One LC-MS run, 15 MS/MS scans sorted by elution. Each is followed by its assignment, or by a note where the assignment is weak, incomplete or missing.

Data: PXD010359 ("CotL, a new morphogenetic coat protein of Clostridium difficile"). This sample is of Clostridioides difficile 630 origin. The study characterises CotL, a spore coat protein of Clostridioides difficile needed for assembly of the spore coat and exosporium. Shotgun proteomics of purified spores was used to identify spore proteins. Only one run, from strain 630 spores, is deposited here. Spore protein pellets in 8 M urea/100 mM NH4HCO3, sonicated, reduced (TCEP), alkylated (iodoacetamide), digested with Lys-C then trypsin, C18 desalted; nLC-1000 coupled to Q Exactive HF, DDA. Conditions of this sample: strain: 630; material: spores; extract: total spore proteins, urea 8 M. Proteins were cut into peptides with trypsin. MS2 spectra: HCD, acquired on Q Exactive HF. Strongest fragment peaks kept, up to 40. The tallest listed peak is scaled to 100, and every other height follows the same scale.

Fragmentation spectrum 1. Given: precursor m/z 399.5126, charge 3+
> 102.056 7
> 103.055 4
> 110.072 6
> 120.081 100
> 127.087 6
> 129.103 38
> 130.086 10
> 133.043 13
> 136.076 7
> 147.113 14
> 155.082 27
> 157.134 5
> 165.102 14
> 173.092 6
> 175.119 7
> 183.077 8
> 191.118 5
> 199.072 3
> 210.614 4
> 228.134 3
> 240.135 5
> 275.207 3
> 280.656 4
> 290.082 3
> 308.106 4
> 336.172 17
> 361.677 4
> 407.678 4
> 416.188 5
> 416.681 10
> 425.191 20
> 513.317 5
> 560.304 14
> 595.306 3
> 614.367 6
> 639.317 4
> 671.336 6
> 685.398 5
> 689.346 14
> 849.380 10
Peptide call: EAFC(cam)ESSE(-h2o)KK
Chance of being right: 0.35
Alternatives: EAFC(cam)ES(-h2o)SEKK (prob. 0.30); EAFC(cam)ESS(-h2o)EKK (prob. 0.30)
The site of the modification is ambiguous.
Assignments (best match): 102.06 is a1, 120.08 is F immonium, 129.10 is y1-H2O, 130.09 is y1-NH3, 133.04 is C(cam) immonium, 147.11 is y1, 173.09 is a2, 183.08 is b2-H2O, 199.07 is internal-SE(-h2o), 228.13 is y4-H2O++, 240.14 is internal-E(-h2o)K, 275.21 is y2, 280.66 is y5++, 290.08 is internal-C(cam)E, 308.11 is internal-FC(cam), 336.17 is y6-H2O++, 416.19 is y7-H2O++, 416.68 is y7-NH3++, 425.19 is y7++, 560.30 is y5, 671.34 is y6-H2O, 689.35 is y6, 849.38 is y7

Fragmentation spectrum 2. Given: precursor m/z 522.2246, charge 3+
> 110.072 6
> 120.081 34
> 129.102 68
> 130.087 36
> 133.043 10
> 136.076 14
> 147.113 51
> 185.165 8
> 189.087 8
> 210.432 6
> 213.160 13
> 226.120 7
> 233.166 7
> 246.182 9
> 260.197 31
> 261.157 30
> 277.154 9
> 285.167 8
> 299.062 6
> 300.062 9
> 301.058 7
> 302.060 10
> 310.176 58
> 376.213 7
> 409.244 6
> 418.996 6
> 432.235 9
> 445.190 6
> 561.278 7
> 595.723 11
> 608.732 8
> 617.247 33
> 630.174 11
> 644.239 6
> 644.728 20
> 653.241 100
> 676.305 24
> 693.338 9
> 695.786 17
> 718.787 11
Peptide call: RQFEDC(cam)C(cam)H(cam)DLK
Chance of being right: 0.70
Alternatives: anything else (prob. 0.30)
Assignments: 110.07 is H immonium, 120.08 is F immonium, 129.10 is y1-H2O, 130.09 is y1-NH3, 133.04 is C(cam) immonium, 147.11 is y1, 260.20 is y2, 285.17 is b2, 432.24 is b3, 445.19 is y6++, 561.28 is b4, 595.72 is b8++, 630.17 is internal-DC(cam)C(cam)H(cam), 644.24 is b9-H2O++, 644.73 is b9-NH3++, 653.24 is b9++, 676.31 is b5, 695.79 is y10-H2O++

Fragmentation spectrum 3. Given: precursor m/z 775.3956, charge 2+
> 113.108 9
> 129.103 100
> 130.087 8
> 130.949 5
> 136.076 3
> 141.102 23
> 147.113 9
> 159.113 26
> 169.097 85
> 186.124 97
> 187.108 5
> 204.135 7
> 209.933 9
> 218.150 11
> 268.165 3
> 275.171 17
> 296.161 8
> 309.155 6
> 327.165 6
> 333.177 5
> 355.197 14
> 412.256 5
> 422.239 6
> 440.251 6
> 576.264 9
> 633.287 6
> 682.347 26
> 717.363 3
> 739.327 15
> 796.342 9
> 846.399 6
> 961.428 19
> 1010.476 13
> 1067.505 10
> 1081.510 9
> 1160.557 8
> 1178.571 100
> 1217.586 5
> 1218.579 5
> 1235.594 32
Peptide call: SVK(cam)PAGTIYNEDAK
Chance of being right: 0.75
Alternatives: anything else (prob. 0.25)
Assignments: 129.10 is y1-H2O, 130.09 is y1-NH3, 136.08 is Y immonium, 147.11 is y1, 159.11 is a2, 169.10 is b2-H2O, 187.11 is b2, 218.15 is y2, 327.17 is internal-PAGT, 333.18 is y3, 355.20 is b3-NH3, 440.25 is internal-PAGTI, 576.26 is y5, 682.35 is y12++, 739.33 is y6, 1010.48 is y9, 1081.51 is y10, 1160.56 is y11-H2O, 1178.57 is y11

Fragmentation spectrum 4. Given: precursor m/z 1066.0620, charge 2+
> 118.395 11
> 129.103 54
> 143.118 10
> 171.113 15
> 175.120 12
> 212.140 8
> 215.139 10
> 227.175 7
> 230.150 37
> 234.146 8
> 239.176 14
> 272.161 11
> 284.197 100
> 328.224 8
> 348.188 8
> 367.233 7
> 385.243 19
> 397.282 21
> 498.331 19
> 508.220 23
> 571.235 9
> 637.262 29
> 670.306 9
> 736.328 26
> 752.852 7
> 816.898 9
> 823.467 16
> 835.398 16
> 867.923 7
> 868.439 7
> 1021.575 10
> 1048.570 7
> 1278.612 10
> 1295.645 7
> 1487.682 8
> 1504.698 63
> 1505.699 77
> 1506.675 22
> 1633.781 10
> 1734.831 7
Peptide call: GIIITKPESQEVVVEC(cam)NSK picked at isotope +1
Chance of being right: 0.99
Monoisotopic mass: 2129.1038 Da
Assignments: 129.10 is y1-H2O, 143.12 is a2, 171.11 is b2, 212.14 is internal-TK-H2O, 215.14 is internal-IT, 227.18 is internal-II, 230.15 is internal-TK, 234.15 is y2, 284.20 is b3, 328.22 is internal-IIT, 348.19 is y3, 397.28 is b4, 498.33 is b5, 508.22 is y4, 571.24 is internal-PESQE, 637.26 is y5, 670.31 is internal-PESQEV, 736.33 is y6, 752.85 is y13++, 816.90 is y14++, 835.40 is y7, 1278.61 is y11, 1487.68 is y13-NH3, 1504.70 is y13, 1505.70 is y13 isotope

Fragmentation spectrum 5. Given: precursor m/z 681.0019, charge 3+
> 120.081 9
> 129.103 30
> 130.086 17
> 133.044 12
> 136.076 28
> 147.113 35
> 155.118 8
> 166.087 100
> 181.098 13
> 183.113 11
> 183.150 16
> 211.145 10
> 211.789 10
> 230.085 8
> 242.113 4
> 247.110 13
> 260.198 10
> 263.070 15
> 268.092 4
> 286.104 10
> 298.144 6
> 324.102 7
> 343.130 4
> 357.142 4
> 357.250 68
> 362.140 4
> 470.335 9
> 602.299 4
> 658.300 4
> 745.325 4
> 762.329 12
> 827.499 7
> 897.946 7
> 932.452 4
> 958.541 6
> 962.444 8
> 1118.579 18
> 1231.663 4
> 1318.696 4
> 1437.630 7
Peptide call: VM(ox)DSTATSLC(cam)MDNKIPIK picked at isotope +1
Chance of being right: 0.99
Monoisotopic mass: 2038.9737 Da
Assignments: 129.10 is y1-H2O, 130.09 is y1-NH3, 133.04 is C(cam) immonium, 147.11 is y1, 183.11 is b2-CH4SO, 247.11 is b2, 260.20 is y2, 357.25 is y3, 362.14 is b3, 470.34 is y4, 827.50 is y7, 958.54 is y8, 962.44 is y17-NH3++, 1118.58 is y9, 1231.66 is y10, 1318.70 is y11

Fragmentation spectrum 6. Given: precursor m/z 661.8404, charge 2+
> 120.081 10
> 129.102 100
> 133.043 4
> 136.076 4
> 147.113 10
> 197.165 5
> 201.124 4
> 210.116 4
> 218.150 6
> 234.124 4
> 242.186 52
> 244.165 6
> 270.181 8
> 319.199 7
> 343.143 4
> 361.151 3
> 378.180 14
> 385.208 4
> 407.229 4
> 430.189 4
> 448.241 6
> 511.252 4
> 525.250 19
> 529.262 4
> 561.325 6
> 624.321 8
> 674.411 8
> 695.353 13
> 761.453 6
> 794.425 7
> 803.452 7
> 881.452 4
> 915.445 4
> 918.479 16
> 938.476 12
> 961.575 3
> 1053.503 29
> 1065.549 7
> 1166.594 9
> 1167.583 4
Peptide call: (cam)-VLDGSVAVFC(cam)AK
Chance of being right: 0.90
Monoisotopic mass: 1321.6700 Da
Assignments: 120.08 is F immonium, 129.10 is a1, 133.04 is C(cam) immonium, 147.11 is y1, 201.12 is y2-NH3, 218.15 is y2, 242.19 is a2, 270.18 is b2, 361.15 is y3-NH3, 378.18 is y3, 385.21 is b3, 511.25 is b5-H2O, 525.25 is y4, 529.26 is b5, 624.32 is y5, 695.35 is y6, 794.43 is y7, 881.45 is y8, 938.48 is y9, 1053.50 is y10, 1166.59 is y11

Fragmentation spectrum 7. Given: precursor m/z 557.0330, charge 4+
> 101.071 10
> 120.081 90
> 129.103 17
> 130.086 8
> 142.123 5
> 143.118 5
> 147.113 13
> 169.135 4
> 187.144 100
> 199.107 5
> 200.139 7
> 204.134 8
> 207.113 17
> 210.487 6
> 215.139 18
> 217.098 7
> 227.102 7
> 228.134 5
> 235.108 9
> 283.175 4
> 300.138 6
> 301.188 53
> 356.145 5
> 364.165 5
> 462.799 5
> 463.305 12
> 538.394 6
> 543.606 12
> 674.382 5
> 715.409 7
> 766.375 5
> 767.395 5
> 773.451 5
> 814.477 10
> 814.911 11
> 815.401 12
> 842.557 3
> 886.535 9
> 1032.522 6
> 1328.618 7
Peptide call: TIFSFPEEQLGHAHDTLPGK picked at isotope +1
Chance of being right: 0.90
Monoisotopic mass: 2223.0960 Da
Assignments: 101.07 is Q immonium, 120.08 is F immonium, 129.10 is y1-H2O, 130.09 is y1-NH3, 147.11 is y1, 187.14 is a2, 199.11 is internal-PE-CO, 204.13 is y2, 207.11 is internal-FS-CO, 215.14 is b2, 217.10 is internal-FS-H2O, 227.10 is internal-PE, 235.11 is internal-FS, 283.18 is y3-H2O, 301.19 is y3, 356.15 is internal-PEE, 543.61 is y15+++, 766.38 is y14++, 767.40 is y7, 814.91 is y15++, 1032.52 is y10

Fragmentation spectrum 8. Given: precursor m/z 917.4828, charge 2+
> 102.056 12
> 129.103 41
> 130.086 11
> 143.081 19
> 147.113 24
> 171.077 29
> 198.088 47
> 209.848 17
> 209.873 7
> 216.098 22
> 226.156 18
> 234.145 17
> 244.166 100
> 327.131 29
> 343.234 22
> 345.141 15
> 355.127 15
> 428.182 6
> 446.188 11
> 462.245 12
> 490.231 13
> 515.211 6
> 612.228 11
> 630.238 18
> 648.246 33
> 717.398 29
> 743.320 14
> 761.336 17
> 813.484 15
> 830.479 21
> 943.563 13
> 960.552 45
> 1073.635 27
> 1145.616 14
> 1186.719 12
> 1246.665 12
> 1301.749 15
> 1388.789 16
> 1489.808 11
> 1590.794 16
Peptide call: (cam)-GTETSDLIFENVKVPK
Chance of being right: 0.70
Alternatives: anything else (prob. 0.30)
Assignments: 102.06 is E immonium, 129.10 is y1-H2O, 130.09 is y1-NH3, 147.11 is y1, 198.09 is b2-H2O, 216.10 is b2, 226.16 is y2-H2O, 244.17 is y2, 327.13 is b3-H2O, 343.23 is y3, 345.14 is b3, 428.18 is b4-H2O, 446.19 is b4, 490.23 is internal-FENV, 515.21 is b5-H2O, 630.24 is b6-H2O, 648.25 is b6, 743.32 is b7-H2O, 761.34 is b7, 813.48 is y7, 960.55 is y8, 1073.64 is y9, 1186.72 is y10, 1301.75 is y11, 1388.79 is y12, 1590.79 is b14

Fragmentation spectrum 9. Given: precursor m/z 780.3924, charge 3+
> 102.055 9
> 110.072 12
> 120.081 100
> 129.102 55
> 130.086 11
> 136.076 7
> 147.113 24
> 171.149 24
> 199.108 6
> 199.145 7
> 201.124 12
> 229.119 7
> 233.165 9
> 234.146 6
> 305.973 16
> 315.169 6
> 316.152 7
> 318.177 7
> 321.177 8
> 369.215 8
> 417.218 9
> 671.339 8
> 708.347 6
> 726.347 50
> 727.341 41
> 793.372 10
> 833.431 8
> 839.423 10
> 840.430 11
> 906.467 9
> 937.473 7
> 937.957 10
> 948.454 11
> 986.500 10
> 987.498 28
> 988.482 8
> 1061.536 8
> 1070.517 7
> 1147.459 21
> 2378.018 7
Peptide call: VVEHNVDLLEELDKC(cam)VQGNK picked at isotope +1
Chance of being right: 0.90
Monoisotopic mass: 2337.1635 Da
Assignments: 102.06 is E immonium, 110.07 is H immonium, 129.10 is y1-H2O, 130.09 is y1-NH3, 147.11 is y1, 171.15 is a2, 199.15 is b2, 318.18 is y3, 417.22 is y7++, 708.35 is y12-NH3++, 793.37 is b7, 833.43 is y7, 906.47 is b8, 937.47 is y16++, 937.96 is b16-H2O++, 948.45 is y8, 1061.54 is y9, 1070.52 is y18++

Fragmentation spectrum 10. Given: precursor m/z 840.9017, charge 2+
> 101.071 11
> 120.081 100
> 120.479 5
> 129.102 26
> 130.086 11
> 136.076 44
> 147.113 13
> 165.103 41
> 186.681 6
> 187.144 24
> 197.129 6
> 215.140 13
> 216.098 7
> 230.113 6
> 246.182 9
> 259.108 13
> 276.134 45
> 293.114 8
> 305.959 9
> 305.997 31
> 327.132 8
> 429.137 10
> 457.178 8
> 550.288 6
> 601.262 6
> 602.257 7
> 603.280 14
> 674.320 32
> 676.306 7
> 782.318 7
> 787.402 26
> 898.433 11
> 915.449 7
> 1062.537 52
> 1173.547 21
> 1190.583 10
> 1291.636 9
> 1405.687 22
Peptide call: FQNTQFQLAD(-h2o)MEVK
Chance of being right: 0.70
Alternatives: FQNTQFQLADME(-h2o)VK (prob. 0.15); anything else (prob. 0.15)
The site of the modification is ambiguous.
Assignments (best match): 101.07 is Q immonium, 120.08 is F immonium, 129.10 is y1-H2O, 130.09 is y1-NH3, 147.11 is y1, 216.10 is internal-NT, 230.11 is internal-TQ, 246.18 is y2, 259.11 is b2-NH3, 276.13 is b2, 457.18 is internal-D(-h2o)MEV, 602.26 is b5-NH3, 603.28 is y5, 674.32 is y6, 787.40 is y7, 898.43 is y8-NH3, 1062.54 is y9, 1190.58 is y10, 1291.64 is y11, 1405.69 is y12

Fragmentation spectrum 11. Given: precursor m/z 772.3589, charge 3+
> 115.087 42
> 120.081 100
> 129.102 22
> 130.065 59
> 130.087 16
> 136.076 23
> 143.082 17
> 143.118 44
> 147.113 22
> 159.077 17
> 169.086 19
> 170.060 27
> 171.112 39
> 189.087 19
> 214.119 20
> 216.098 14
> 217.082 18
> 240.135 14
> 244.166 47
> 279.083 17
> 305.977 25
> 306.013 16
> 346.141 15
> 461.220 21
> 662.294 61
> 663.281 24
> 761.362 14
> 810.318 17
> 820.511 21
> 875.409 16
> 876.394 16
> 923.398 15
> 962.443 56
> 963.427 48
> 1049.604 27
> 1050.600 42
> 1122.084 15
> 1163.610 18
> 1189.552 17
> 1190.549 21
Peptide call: MM(ox)TEMGLLTTGGLSNVSNGC(cam)PK picked at isotope +1
Chance of being right: 0.70
Alternatives: M(ox)MTEMGLLTTGGLSNVSNGC(cam)PK picked at isotope +1 (prob. 0.20); MMTEM(ox)GLLTTGGLSNVSNGC(cam)PK picked at isotope +1 (prob. 0.05)
The site of the modification is ambiguous.
Assignments (best match): 129.10 is y1-H2O, 130.09 is y1-NH3, 147.11 is y1, 216.10 is internal-TGG, 244.17 is y2, 279.08 is b2, 461.22 is y4, 662.29 is y6, 761.36 is y7, 810.32 is b7, 875.41 is y8, 923.40 is b8, 962.44 is y9, 1189.55 is y12, 1190.55 is y12 isotope

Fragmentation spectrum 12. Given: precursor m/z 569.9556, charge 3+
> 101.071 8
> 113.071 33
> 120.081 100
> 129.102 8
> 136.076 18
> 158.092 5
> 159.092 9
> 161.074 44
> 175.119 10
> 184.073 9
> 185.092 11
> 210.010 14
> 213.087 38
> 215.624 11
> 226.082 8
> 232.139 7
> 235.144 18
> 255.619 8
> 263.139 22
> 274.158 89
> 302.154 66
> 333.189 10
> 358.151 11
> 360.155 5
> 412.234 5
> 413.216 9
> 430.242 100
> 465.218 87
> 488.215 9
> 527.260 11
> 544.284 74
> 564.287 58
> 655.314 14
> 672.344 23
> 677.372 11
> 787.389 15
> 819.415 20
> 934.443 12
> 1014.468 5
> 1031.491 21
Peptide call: (cam)-MIYVIPDFQNPTGR
Chance of being right: 0.75
Alternatives: anything else (prob. 0.25)
Assignments: 101.07 is Q immonium, 120.08 is F immonium, 136.08 is Y immonium, 158.09 is y1-NH3, 161.07 is a1, 175.12 is y1, 185.09 is internal-PD-CO, 213.09 is internal-PD, 215.62 is y4++, 232.14 is y2, 235.14 is internal-YV-CO, 263.14 is internal-YV, 274.16 is a2, 302.15 is b2, 333.19 is y3, 360.16 is internal-PDF, 412.23 is y4-H2O, 413.22 is y4-NH3, 430.24 is y4, 465.22 is b3, 488.22 is internal-PDFQ, 527.26 is y5-NH3, 544.28 is y5, 564.29 is b4, 655.31 is y6-NH3, 672.34 is y6, 677.37 is b5, 819.42 is y7, 934.44 is y8, 1014.47 is y9-NH3, 1031.49 is y9

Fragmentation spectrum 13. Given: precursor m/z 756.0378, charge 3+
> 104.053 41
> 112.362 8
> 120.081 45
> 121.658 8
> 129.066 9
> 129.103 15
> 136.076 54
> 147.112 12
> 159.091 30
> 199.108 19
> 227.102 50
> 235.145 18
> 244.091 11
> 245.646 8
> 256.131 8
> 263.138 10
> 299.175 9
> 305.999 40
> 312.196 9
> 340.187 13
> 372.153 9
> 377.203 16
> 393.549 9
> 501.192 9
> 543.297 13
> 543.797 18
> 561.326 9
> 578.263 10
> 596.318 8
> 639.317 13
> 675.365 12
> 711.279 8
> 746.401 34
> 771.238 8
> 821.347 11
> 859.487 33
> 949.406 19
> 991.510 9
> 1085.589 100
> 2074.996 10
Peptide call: VYWEDGAQVMPEIANAITEK picked at isotope +2
Chance of being right: 0.99
Monoisotopic mass: 2263.0831 Da
Assignments: 104.05 is M immonium, 129.07 is internal-GA, 129.10 is y1-H2O, 136.08 is Y immonium, 147.11 is y1, 159.09 is W immonium, 199.11 is internal-PE-CO, 227.10 is internal-PE, 235.15 is a2, 244.09 is internal-DGA, 245.65 is y4++, 263.14 is b2, 340.19 is internal-PEI, 372.15 is internal-DGAQ, 377.20 is y3, 543.30 is y10++, 543.80 is y10++ isotope, 561.33 is y5, 578.26 is b4, 675.37 is y6, 746.40 is y7, 821.35 is b7, 859.49 is y8, 949.41 is b8, 1085.59 is y10

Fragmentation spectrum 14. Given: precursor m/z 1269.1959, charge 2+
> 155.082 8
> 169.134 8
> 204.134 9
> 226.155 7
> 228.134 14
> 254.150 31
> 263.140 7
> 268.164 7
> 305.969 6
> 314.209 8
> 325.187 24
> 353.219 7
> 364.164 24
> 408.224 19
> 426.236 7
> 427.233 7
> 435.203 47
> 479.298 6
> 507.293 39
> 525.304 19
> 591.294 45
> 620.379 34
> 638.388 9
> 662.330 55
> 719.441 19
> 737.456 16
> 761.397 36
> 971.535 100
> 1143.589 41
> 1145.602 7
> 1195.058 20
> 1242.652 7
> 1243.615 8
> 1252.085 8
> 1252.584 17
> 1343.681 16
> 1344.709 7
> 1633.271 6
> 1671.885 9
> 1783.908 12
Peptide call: GPVATVLVQGGTLTVGDPIVAGVAC(cam)GK picked at isotope +1
Chance of being right: 0.99
Monoisotopic mass: 2535.3731 Da
Assignments: 155.08 is b2, 204.13 is y2, 226.16 is a3, 228.13 is internal-VQ, 254.15 is b3, 268.16 is internal-PVA, 314.21 is internal-TVL, 325.19 is b4, 364.16 is y3, 408.22 is b5-H2O, 426.24 is b5, 435.20 is y4, 507.29 is b6-H2O, 525.30 is b6, 591.29 is y6, 620.38 is b7-H2O, 638.39 is b7, 662.33 is y7, 719.44 is b8-H2O, 737.46 is b8, 761.40 is y8, 971.54 is y10, 1143.59 is y12, 1242.65 is y13, 1671.89 is y18

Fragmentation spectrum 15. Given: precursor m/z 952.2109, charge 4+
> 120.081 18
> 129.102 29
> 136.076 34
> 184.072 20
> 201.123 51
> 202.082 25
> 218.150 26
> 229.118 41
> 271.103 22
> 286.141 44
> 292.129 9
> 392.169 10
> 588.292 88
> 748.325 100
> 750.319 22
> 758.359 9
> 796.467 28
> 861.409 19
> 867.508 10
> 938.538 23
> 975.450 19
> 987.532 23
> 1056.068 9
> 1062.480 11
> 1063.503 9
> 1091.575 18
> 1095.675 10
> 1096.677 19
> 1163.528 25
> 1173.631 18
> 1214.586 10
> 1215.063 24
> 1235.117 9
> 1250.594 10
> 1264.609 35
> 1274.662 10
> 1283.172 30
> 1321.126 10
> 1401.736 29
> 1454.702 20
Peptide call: DLGIGYGSINHPVDRDPIC(cam)GFSGVITSNIC(cam)PVC(cam)GR picked at isotope +3
Chance of being right: 0.60
Alternatives: DLGIGYGSIN(deam)HPVDRDPIC(cam)GFSGVITSNIC(cam)PVC(cam)GR picked at isotope +2 (prob. 0.30)
Deamidation and a 13C precursor both add about 1 Da.
Assignments (best match): 120.08 is F immonium, 136.08 is Y immonium, 184.07 is internal-SN-H2O, 201.12 is a2, 202.08 is internal-SN, 229.12 is b2, 286.14 is b3, 292.13 is internal-GFS, 392.17 is y3, 588.29 is y5, 748.33 is y6, 861.41 is y7, 975.45 is y8, 1062.48 is y9, 1163.53 is y10, 1214.59 is b23++